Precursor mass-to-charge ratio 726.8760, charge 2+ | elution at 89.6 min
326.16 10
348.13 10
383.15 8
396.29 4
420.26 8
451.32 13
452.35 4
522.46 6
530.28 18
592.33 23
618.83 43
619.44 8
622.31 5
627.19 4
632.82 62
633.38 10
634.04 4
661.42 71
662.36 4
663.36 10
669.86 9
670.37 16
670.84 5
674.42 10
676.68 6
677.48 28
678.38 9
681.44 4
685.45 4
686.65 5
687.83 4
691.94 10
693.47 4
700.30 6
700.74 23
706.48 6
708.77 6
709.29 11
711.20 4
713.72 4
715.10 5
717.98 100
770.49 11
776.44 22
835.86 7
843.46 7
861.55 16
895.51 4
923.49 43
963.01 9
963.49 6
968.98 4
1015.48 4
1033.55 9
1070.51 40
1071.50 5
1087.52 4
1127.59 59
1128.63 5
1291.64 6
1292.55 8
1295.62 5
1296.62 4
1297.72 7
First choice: (tmtpro)-DGDALFFGHGL
How sure: 0.99
Competing matches: none found
Elemental formula: C61[13C]7H98N14[15N]2O19
Theoretical neutral mass: 1451.7370 Da
Precursor error: +0.3 ppm
Explained intensity: 63%
Bonds covered: 9 of 10
Source protein: Ketol-acid reductoisomerase (NADP(+)) (ilvC, A0ABY3WLM2)
Location: 100-110
Species: Streptomyces formicae
Measured neutral mass: 1451.737 Da
Cleavage: one end was not made by the enzyme
Residues the ladder does not order: G2-D3
Peak annotations: 326.16 -> y(3) | 383.15 -> y(4) | 530.28 -> y(5) | 677.48 -> y(6) | 861.55 -> y(8) | 1033.55 -> y(10) | 420.26 -> b(1) | 592.33 -> b(3) | 663.36 -> b(4) | 776.44 -> b(5) | 923.49 -> b(6) | 1070.51 -> b(7) | 1127.59 -> b(8) | 632.82 -> b(9)^2 | 661.42 -> b(10)^2 | 843.46 -> y(8)-H2O | 1015.48 -> y(10)-H2O | 895.51 -> a(6) | 717.98 -> precursor-H2O^2 | 678.38 -> y(6) M+1 | 1071.50 -> b(7) M+1 | 1128.63 -> b(8) M+1

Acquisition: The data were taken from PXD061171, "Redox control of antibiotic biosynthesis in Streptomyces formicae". This one is from Streptomyces formicae. Recorded for this sample: material: whole-cell biomass; medium: SFM agar; time: 5 days growth. The peptides come from proteins digested with trypsin. Precursors were fragmented using CID; instrument: Orbitrap Eclipse. MS2 resolution: low (0.5 m/z tolerance).